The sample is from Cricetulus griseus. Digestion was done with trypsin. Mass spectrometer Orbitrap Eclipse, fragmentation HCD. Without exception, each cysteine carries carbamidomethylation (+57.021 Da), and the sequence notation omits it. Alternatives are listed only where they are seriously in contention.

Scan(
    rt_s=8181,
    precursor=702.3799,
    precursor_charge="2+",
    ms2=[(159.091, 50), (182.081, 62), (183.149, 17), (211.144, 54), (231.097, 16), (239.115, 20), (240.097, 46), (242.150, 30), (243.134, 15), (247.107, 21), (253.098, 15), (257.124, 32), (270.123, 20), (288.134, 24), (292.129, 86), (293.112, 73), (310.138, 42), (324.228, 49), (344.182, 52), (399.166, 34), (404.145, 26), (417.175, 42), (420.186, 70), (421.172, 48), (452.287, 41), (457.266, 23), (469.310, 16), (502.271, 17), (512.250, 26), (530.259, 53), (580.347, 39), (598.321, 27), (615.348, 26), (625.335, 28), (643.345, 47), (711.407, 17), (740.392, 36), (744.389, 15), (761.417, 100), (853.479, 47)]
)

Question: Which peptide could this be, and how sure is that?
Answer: WTELLPLIQQY (confidence 0.99)

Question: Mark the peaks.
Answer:
mz,ion
182.081,y1
310.138,y2
761.417,y6
288.134,b2
417.175,b3
530.259,b4
643.345,b5
740.392,b6
853.479,b7
292.129,y2-H2O
293.112,y2-NH3
420.186,y3-H2O
421.172,y3-NH3
744.389,y6-NH3
270.123,b2-H2O
399.166,b3-H2O
512.250,b4-H2O
625.335,b5-H2O
615.348,a5
183.149,int. LP-CO
211.144,int. LP
231.097,int. TE
242.150,int. IQ
243.134,int. EL
257.124,int. QQ
324.228,int. LLP
344.182,int. TEL
452.287,int. PLIQ
457.266,int. TELL
580.347,int. PLIQQ
159.091,imm W

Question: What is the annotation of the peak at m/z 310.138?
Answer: Identity of m/z 310.138: y2 - the last 2 residues (QY), charge 1+.